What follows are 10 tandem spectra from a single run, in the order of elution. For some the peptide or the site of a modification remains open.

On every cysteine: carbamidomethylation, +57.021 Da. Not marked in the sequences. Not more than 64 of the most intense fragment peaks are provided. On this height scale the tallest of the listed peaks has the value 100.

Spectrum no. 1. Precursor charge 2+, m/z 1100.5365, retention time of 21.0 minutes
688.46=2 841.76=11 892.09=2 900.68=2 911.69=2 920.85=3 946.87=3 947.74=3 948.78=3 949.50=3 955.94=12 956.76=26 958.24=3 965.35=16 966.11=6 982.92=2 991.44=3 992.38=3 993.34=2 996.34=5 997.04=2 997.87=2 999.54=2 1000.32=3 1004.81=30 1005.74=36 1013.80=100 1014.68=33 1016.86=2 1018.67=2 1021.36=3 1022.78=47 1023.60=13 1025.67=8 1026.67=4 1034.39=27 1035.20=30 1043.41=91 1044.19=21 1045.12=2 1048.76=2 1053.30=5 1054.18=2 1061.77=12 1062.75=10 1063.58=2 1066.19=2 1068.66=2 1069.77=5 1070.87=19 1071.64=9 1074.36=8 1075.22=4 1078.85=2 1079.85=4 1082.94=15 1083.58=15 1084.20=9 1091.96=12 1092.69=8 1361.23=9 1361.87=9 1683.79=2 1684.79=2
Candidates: none found

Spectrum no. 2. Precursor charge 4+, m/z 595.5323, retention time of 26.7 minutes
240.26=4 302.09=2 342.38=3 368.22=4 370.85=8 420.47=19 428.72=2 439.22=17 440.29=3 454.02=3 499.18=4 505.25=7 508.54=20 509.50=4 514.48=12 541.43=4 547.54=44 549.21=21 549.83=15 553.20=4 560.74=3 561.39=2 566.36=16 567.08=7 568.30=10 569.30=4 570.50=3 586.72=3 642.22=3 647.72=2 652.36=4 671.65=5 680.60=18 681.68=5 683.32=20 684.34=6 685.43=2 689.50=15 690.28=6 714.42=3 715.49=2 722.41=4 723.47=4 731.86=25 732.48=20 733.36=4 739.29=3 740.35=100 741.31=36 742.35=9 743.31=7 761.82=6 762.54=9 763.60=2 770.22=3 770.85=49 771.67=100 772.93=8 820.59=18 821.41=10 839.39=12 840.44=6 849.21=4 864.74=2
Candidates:
#1 HQGVMVGM[Oxidation]GQK[Label:13C(6)]DSYVGDEAQSK[Label:13C(6)] (probable, 95%)
#2 HQGVM[Oxidation]VGMGQK[Label:13C(6)]DSYVGDEAQSK[Label:13C(6)] (outside chance, 5%)
The peaks do not settle the modification site.
Elemental formula: C85[13C]12H155N29O36S2
Peak identities (best match):
240.26  y(2)
368.22  y(3)
370.85  y(7)^2
420.47  y(8)^2
439.22  y(4)
440.29  y(4) isotope
514.48  b(14)^3
547.54  b(15)^3
553.20  b(5)
566.36  b(16)^3
568.30  y(5)
569.30  y(5) isotope
652.36  b(6)
683.32  y(6)
684.34  y(6) isotope
689.50  b(13)^2
740.35  y(7)
741.31  y(7) isotope
762.54  y(14)^2
770.85  b(14)^2
820.59  b(15)^2
839.39  y(8)
840.44  y(8) isotope

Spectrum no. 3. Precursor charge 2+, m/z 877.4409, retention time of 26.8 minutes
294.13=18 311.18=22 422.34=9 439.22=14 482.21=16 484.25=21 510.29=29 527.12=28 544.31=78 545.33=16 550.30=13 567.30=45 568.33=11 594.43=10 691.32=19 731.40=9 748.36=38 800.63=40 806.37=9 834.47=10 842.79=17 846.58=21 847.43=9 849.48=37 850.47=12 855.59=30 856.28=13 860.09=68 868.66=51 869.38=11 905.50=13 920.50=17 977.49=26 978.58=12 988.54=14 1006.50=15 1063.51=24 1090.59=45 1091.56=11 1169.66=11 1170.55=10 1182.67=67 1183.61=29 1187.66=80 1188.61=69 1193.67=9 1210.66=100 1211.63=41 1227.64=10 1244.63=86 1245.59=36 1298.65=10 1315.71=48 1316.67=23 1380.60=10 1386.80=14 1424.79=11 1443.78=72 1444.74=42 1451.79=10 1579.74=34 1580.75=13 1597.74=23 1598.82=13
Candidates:
#1 GPRGAAGPP[Oxidation]GATGFP[Oxidation]GAAGR (favoured, 75%)
#2 something else (outside chance, 25%)
Peak identities:
294.13  b(3)-NH3
311.18  b(3)
422.34  b(5)-NH3
439.22  b(5)
482.21  a(6)
510.29  b(6)
544.31  y(6)
545.33  y(6) isotope
550.30  b(7)-NH3
567.30  b(7)
568.33  b(7) isotope
594.43  y(13)^2
691.32  y(7)
731.40  y(8)-NH3
748.36  y(8)
800.63  y(18)^2
834.47  b(10)
849.48  y(9)
850.47  y(9) isotope
868.66  parent-H2O^2
905.50  b(11)
920.50  y(10)
977.49  y(11)
978.58  y(11) isotope
988.54  b(12)-H2O
1006.50  b(12)
1063.51  b(13)
1090.59  y(12)
1091.56  y(12) isotope
1169.66  y(13)-H2O
1187.66  y(13)
1188.61  y(13) isotope
1193.67  b(14)-NH3
1210.66  b(14)
1211.63  b(14) isotope
1227.64  y(14)-NH3
1244.63  y(14)
1245.59  y(14) isotope
1298.65  y(15)-NH3
1315.71  y(15)
1316.67  y(15) isotope
1380.60  b(16)
1386.80  y(16)
1443.78  y(17)
1444.74  y(17) isotope
1451.79  b(17)
1579.74  b(19)
1580.75  b(19) isotope

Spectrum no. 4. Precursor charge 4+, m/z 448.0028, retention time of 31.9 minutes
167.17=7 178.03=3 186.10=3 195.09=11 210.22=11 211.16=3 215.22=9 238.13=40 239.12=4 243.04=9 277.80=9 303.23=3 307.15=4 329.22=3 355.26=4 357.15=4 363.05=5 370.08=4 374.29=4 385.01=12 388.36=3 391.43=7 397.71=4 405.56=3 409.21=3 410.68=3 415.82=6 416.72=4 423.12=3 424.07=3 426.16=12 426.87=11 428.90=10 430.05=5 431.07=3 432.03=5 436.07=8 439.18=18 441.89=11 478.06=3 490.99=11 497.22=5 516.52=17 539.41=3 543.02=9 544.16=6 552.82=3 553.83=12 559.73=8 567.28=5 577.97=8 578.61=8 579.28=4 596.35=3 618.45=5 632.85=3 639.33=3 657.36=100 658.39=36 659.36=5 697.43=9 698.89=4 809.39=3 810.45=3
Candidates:
#1 IEGEM[Oxidation]K[Label:13C(6)]VPDVDIK[Label:13C(6)]GPK[Label:13C(6)] (probable, 95%)
Elemental formula: C59[13C]18H131N19O26S
Peak identities:
215.22  a(2) or b(4)^2
243.04  b(2)
277.80  y(5)^2
307.15  y(3)
385.01  y(7)^2
490.99  y(9)^2
516.52  y(14)^3
809.39  b(7)

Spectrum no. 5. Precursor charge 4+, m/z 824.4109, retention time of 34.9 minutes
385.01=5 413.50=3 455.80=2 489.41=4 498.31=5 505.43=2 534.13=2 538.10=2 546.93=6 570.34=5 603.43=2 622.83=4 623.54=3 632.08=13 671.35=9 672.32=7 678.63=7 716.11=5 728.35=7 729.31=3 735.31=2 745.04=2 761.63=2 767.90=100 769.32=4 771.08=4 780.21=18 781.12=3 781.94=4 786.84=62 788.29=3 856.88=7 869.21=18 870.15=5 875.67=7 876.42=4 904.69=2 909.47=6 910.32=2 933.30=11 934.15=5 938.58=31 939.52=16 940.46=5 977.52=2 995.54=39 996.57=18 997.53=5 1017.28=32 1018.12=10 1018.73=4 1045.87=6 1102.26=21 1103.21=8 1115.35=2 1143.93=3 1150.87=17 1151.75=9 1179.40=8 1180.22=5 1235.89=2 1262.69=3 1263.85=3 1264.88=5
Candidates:
#1 DGARGLTGPIGPP[Oxidation]GPAGAP[Oxidation]GDKGEAGPSGPP[Oxidation]GPTGAR (uncertain, 60%)
#2 something else (uncertain, 40%)
Peak identities:
498.31  b(11)^2
570.34  b(6)
632.08  b(14)^2
671.35  y(7) or b(7)
728.35  b(8)
729.31  b(8) isotope
780.21  b(18)^2
786.84  y(27)^3
869.21  y(19)^2
933.30  y(21)^2
938.58  b(10)
939.52  b(10) isotope
995.54  b(11)
996.57  b(11) isotope
1017.28  y(23)^2 or b(35)^3
1102.26  y(25)^2
1150.87  y(26)^2
1262.69  b(14)

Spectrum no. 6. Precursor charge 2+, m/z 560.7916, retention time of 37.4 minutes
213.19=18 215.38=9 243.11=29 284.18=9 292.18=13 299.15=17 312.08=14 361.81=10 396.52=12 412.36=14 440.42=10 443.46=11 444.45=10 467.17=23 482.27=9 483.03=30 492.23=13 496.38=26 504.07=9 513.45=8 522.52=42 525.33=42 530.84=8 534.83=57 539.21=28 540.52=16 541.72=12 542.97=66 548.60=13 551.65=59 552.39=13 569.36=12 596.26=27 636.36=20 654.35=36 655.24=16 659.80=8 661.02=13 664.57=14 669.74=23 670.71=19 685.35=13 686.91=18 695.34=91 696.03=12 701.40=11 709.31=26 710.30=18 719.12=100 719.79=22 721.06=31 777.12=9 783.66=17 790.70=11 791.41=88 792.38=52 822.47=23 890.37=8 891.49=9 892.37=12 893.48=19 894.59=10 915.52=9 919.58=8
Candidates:
#1 GSPGP[Oxidation]IGPP[Oxidation]GPR (outside chance, 35%)
#2 GSP[Oxidation]GPIGPP[Oxidation]GPR (outside chance, 10%)
#3 something else (uncertain, 55%)
The peaks do not settle the modification site.
Peak identities (best match):
299.15  b(4)
440.42  y(9)^2
525.33  b(6)
539.21  y(5)
551.65  parent-H2O^2
596.26  y(6)
709.31  y(7)
822.47  y(8)

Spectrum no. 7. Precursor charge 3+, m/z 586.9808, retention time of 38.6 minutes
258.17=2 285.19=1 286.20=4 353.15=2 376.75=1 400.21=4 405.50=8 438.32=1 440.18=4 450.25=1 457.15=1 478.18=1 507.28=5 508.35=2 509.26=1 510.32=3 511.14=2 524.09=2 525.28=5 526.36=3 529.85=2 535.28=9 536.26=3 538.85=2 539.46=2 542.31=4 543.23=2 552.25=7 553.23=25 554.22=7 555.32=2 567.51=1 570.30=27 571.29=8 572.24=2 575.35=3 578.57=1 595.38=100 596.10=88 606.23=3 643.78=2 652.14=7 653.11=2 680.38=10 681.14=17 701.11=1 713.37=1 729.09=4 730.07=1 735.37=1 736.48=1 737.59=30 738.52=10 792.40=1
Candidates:
#1 DGLNGLP[Oxidation]GPIGPP[Oxidation]GPRGR (outside chance, 30%)
#2 DGLNGLP[Oxidation]GPIGP[Oxidation]PGPRGR (outside chance, 5%)
#3 something else (favoured, 65%)
The peaks do not settle the modification site.
Peak identities (best match):
286.20  b(3)
400.21  b(4)
440.18  b(5)-NH3
510.32  y(10)^2
525.28  y(5)-NH3
538.85  y(11)^2
542.31  y(5)
552.25  b(6)-H2O
553.23  b(6)-NH3 or b(12)^2
570.30  b(6)
571.29  b(6) isotope
595.38  y(12)^2
652.14  y(13)^2
680.38  y(14)^2
737.59  y(15)^2

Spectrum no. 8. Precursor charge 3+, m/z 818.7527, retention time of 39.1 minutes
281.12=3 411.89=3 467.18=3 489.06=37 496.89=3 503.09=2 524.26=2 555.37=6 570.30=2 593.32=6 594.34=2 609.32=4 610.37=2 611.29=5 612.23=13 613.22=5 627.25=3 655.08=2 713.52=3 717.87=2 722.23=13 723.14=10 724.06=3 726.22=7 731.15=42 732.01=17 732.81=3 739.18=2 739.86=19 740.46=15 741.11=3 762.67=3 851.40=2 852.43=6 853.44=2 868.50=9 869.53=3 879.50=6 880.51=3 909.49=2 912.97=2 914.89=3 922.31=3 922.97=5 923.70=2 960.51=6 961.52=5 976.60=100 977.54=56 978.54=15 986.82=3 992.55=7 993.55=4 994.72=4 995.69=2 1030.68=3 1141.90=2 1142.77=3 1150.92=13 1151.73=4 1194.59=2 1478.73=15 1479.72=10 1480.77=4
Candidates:
#1 GPPGSAGSP[Oxidation]GKDGLNGLPGPIGP[Oxidation]P[Oxidation]GPR (outside chance, 30%)
#2 GPPGSAGSP[Oxidation]GKDGLNGLPGPIGPP[Oxidation]GP[Oxidation]R (outside chance, 30%)
#3 something else (uncertain, 40%)
The peaks do not settle the modification site.
Peak identities (best match):
411.89  y(8)^2
467.18  b(6)
489.06  y(10)^2
524.26  b(7)
555.37  y(5)
593.32  b(8)-H2O
611.29  b(8)
612.23  y(6)
613.22  y(6) isotope
731.15  b(17)-H2O^2
739.86  b(17)^2
879.50  y(9)
880.51  y(9) isotope
909.49  b(11)
976.60  y(10)
977.54  y(10) isotope
1150.92  y(25)^2
1194.59  b(14)
1478.73  b(17)
1479.72  b(17) isotope

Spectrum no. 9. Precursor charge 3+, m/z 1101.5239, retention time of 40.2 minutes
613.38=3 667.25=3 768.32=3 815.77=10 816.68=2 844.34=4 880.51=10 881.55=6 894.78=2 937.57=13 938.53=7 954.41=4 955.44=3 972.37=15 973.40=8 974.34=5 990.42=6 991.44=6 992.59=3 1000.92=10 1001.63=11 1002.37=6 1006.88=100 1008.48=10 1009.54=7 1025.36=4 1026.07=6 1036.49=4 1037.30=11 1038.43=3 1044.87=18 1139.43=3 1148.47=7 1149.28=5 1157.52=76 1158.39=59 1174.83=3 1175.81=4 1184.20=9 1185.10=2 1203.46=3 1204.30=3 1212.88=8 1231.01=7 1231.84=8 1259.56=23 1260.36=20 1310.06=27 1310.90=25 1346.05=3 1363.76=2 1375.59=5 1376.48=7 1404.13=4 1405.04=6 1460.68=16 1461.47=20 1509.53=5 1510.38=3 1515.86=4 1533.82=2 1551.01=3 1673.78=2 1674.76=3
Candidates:
#1 GDGGPP[Oxidation]GMTGFP[Oxidation]GAAGRTGPP[Oxidation]GPSGIAGPP[Oxidation]GPP[Oxidation]GAAGK (outside chance, 35%)
#2 something else (favoured, 65%)
Peak identities:
613.38  y(7)
667.25  b(8)-H2O
768.32  b(9)-H2O
815.77  y(19)^2
880.51  y(10)
881.55  y(10) isotope
894.78  y(21)^2
937.57  y(11)
938.53  y(11) isotope
972.37  b(11)-H2O or y(22)^2
990.42  b(11)
1000.92  y(23)^2
1008.48  y(12)
1009.54  y(12) isotope
1036.49  y(24)^2
1157.52  y(27)^2
1259.56  y(29)^2
1310.06  y(30)^2
1460.68  y(33)^2
1673.78  b(19)
1674.76  b(19) isotope

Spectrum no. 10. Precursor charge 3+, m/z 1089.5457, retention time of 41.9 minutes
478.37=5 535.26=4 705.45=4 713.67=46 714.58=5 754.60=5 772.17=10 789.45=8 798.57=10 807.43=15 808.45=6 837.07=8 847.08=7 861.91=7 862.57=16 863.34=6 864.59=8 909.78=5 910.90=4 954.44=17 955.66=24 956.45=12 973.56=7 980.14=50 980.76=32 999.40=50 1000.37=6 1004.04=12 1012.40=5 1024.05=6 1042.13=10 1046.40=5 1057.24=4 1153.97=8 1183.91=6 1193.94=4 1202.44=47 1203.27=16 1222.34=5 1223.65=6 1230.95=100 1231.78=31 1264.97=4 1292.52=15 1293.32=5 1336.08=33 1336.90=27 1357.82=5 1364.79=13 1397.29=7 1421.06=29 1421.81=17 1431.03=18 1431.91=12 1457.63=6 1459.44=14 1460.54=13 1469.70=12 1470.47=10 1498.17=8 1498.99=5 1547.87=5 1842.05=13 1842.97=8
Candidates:
#1 GSQGPP[Oxidation]GPIGPP[Oxidation]GLIGEQGIP[Oxidation]GPRGGGGTAGAP[Oxidation]GER (outside chance, 35%)
#2 something else (favoured, 65%)
Peak identities:
713.67  y(16)^2
789.45  b(9)-H2O or y(18)-H2O^2
798.57  y(18)^2
807.43  b(9)
808.45  b(9) isotope
862.57  y(19)^2
864.59  b(10)
955.66  y(21)^2
980.14  y(32)^3
1012.40  y(22)^2
1153.97  y(25)^2
1202.44  y(26)^2
1230.95  y(27)^2
1336.08  y(29)^2
1357.82  b(15)
1397.29  b(32)^2
1421.06  y(31)^2
1469.70  y(32)^2
1842.05  b(20)
1842.97  b(20) isotope

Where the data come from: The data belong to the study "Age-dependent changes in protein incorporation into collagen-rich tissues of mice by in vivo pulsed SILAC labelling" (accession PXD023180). Taxon: Mus musculus. Male mice were fed a heavy-lysine SILAC diet for 3-week pulses at different ages (weaning to 7 weeks, with or without a 3-week light chase; 12–15 weeks; 42–45 weeks). The study measured new protein incorporation into cartilage, bone, skin and plasma to follow proteome turnover during skeletal growth and ageing. Sample conditions: treatment: pulsed SILAC heavy lysine diet. Proteolytic enzyme: trypsin. Acquired with CID fragmentation. Fragments were measured at unit resolution, so match them within 0.5 m/z.